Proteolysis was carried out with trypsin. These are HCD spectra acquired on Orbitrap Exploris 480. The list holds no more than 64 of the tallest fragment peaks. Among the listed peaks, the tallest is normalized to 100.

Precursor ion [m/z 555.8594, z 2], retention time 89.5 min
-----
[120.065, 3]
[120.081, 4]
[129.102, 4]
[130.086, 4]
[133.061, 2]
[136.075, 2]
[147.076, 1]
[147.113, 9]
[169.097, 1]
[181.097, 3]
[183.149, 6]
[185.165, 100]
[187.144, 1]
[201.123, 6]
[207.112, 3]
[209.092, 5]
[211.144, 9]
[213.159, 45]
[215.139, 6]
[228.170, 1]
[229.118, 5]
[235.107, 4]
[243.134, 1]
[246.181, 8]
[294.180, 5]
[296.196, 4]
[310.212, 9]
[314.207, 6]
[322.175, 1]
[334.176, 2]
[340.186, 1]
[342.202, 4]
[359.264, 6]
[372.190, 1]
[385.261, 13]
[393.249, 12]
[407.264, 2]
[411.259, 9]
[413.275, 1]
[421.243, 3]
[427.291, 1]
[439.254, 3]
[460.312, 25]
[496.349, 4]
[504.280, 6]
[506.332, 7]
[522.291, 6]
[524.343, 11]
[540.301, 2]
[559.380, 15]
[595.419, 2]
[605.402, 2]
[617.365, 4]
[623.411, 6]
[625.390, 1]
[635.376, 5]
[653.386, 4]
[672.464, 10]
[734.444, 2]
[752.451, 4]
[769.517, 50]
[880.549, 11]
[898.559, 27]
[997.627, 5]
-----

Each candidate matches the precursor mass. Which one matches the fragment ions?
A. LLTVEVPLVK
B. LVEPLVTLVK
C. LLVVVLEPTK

B - LVEPLVTLVK.

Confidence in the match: 0.99
Ion assignments:
a2: 185.165
y7: 769.517
b2: 213.159
y8: 898.559
y4: 460.312
y5: 559.380
y7 2+: 385.261
y8-H2O: 880.549
PLVTL internal: 524.343
y6: 672.464
y1: 147.113
PLV internal: 310.212
a4: 411.259
PL internal: 211.144
y2: 246.181
PLVTLV internal: 623.411
TL internal: 215.139
PL-CO internal: 183.149
VT internal: 201.123
y3: 359.264
a3: 314.207
VE internal: 229.118
y9: 997.627
b3: 342.202
b7: 752.451
y1-NH3: 130.086
y1-H2O: 129.102
b4-H2O: 421.243
b4: 439.254
b7-H2O: 734.444
y2-H2O: 228.170
VTLV internal: 413.275
EPL internal: 340.186
LVTL internal: 427.291
EPL-H2O internal: 322.175
TL-CO internal: 187.144